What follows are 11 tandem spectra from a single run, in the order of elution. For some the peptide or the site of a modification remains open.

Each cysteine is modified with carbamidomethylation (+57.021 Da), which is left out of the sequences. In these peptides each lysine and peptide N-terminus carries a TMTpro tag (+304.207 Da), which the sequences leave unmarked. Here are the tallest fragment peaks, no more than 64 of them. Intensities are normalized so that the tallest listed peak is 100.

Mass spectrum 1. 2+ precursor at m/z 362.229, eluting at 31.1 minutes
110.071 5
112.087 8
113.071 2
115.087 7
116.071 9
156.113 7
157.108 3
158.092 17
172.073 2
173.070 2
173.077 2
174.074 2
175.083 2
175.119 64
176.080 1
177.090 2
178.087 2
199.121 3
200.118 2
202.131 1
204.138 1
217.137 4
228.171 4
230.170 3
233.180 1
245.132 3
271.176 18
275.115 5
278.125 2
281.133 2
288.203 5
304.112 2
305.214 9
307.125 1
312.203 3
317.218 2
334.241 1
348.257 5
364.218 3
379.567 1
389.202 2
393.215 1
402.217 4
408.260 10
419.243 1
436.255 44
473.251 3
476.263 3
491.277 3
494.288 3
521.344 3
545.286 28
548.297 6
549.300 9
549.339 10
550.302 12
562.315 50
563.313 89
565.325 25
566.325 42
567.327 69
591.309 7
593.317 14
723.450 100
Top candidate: unassigned
Precursor neutral mass: 722.443 Da

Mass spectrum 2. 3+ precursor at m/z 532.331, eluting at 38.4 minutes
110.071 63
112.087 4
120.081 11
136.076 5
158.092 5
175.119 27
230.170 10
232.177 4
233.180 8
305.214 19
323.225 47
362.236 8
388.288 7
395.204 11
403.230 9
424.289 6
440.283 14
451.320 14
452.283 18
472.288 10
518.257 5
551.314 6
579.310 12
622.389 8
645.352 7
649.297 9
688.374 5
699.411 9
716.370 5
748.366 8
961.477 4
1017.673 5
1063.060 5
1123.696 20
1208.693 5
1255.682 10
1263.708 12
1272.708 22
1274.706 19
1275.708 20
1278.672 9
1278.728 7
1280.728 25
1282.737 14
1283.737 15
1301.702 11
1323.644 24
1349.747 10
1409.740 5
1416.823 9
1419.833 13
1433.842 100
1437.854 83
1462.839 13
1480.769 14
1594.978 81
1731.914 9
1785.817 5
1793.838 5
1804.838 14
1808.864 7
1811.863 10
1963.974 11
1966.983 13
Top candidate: SGELKPLSR
How sure: 0.45
Precursor neutral mass: 1593.971 Da
Fragment annotation:
1594.978 → p
175.119 → y_1
1123.696 → b_5
305.214 → tag ion
472.288 → y_4
158.092 → y_1-NH3
1017.673 → y_6
112.087 → Imm-R-NH3

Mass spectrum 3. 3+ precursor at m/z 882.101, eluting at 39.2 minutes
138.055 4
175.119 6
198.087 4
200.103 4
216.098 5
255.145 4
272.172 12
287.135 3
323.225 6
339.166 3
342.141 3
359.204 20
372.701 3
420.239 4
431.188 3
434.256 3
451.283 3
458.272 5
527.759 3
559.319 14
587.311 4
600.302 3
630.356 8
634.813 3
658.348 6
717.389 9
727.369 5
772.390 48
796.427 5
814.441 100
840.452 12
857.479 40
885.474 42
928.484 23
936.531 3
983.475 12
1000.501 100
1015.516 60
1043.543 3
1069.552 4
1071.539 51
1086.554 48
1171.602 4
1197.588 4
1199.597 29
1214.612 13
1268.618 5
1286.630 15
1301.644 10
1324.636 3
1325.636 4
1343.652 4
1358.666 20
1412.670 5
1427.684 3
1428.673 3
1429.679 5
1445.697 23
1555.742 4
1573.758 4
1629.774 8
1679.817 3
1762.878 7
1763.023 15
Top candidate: not identified
Precursor neutral mass: 2643.281 Da

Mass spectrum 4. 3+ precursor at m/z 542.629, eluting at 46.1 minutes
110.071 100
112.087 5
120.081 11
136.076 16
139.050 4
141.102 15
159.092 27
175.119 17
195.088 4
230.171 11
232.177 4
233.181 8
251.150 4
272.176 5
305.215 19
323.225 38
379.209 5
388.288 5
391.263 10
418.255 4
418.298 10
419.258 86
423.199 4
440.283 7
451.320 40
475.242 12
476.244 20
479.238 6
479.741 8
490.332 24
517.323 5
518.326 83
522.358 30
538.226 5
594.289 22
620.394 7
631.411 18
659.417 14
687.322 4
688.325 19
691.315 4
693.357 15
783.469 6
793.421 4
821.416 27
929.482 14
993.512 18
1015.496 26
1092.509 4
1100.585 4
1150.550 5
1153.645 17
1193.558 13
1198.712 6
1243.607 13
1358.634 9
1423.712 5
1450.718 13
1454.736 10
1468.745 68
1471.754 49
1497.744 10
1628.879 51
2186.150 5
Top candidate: no reliable match
Precursor neutral mass: 1624.865 Da

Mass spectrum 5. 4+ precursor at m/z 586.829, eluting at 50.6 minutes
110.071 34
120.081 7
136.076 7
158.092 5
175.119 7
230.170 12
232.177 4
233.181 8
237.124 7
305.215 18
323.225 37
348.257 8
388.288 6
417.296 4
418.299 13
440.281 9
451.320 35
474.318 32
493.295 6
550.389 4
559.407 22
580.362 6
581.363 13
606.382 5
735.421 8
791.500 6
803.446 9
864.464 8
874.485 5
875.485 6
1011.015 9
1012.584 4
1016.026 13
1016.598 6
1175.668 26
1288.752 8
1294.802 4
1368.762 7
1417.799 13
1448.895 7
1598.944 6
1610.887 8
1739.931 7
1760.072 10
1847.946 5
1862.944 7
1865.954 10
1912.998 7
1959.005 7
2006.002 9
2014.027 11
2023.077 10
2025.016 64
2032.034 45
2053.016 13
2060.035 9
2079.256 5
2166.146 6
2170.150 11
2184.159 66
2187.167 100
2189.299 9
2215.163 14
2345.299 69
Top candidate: unidentified
Precursor neutral mass: 2343.287 Da

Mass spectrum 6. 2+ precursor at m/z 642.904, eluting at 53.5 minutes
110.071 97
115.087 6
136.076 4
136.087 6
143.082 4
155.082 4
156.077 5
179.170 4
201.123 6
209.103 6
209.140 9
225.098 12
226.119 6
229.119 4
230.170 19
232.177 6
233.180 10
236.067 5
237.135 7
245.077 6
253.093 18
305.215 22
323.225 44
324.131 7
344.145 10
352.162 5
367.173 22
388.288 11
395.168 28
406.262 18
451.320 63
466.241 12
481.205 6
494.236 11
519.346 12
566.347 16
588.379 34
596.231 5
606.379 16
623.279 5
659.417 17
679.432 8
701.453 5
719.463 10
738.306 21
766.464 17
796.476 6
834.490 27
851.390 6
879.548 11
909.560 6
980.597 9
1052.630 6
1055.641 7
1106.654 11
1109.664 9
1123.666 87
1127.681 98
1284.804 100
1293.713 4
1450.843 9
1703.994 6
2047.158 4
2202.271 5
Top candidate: not identified
Precursor neutral mass: 1283.793 Da

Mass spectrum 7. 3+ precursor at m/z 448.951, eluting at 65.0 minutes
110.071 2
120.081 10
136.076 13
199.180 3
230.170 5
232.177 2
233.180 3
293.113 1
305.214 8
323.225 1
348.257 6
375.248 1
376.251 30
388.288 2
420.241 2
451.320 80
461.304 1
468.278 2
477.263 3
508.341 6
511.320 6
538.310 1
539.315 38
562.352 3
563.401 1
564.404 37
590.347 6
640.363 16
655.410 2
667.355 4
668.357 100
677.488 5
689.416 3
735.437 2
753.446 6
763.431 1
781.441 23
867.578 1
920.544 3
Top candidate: unassigned
Precursor neutral mass: 1343.831 Da

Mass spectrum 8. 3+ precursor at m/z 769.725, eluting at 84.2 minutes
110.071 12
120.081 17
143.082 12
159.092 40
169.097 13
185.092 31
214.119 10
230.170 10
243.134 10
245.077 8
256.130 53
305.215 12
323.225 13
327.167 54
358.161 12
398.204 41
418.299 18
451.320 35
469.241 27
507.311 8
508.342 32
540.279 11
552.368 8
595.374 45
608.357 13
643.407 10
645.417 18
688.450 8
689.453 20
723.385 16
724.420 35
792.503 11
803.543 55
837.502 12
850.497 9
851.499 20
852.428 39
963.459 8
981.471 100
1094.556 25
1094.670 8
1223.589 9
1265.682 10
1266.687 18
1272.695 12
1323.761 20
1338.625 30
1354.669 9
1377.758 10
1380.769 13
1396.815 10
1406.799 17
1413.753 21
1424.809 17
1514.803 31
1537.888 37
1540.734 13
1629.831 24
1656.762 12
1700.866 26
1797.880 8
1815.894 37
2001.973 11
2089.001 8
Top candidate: no confident match
Precursor neutral mass: 2306.153 Da

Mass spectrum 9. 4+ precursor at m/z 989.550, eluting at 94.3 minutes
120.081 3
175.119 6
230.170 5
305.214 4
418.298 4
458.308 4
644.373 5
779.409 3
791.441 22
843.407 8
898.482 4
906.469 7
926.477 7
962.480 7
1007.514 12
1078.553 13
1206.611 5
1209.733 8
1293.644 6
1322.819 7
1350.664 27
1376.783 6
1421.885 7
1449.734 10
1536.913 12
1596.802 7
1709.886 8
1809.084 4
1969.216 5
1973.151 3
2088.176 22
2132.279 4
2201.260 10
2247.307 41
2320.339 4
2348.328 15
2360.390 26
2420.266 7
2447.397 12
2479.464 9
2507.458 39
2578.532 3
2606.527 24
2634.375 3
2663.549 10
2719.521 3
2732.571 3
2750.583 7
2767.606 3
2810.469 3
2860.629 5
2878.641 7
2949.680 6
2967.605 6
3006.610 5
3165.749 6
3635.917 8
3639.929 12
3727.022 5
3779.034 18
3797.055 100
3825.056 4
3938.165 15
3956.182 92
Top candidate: unknown
Precursor neutral mass: 3954.171 Da

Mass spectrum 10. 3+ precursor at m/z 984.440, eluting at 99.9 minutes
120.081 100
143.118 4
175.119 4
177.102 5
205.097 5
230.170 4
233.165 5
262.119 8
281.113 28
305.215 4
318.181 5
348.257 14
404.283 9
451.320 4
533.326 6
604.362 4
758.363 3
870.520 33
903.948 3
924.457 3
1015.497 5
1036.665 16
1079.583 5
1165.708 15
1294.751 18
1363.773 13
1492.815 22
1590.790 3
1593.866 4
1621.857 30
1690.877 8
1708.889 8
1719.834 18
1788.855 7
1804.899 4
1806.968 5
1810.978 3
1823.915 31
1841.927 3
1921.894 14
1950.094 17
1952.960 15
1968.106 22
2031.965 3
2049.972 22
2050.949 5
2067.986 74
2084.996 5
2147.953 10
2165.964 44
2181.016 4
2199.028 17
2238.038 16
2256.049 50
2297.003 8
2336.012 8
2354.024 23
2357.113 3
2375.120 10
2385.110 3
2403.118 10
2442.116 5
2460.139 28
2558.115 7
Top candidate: no reliable match
Precursor neutral mass: 2950.298 Da

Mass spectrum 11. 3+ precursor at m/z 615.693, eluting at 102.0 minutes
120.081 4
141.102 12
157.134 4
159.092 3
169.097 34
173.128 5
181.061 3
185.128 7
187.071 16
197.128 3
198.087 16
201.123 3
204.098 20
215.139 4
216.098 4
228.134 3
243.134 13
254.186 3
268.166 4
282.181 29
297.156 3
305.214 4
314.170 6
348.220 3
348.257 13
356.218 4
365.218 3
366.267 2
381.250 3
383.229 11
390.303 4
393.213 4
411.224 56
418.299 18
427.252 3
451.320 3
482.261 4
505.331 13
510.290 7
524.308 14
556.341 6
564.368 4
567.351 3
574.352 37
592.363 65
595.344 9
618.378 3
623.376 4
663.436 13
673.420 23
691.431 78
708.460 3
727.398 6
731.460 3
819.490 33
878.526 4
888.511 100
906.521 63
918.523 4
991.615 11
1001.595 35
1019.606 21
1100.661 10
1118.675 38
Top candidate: no peptide assigned
Precursor neutral mass: 1844.057 Da

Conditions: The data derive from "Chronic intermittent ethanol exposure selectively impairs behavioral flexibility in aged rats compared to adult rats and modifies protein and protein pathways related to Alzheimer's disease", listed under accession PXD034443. The material is from Rattus norvegicus. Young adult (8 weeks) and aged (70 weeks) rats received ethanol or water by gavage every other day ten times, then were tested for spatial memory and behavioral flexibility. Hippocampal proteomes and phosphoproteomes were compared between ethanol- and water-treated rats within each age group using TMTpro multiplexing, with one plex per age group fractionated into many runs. The sample: material: hippocampus; time: aged (70 weeks old at start); tmt mix: ethanol gavage and water gavage rats; fraction: 9. Protease for the digest: trypsin. Tandem mass spectra were obtained on Q Exactive HF.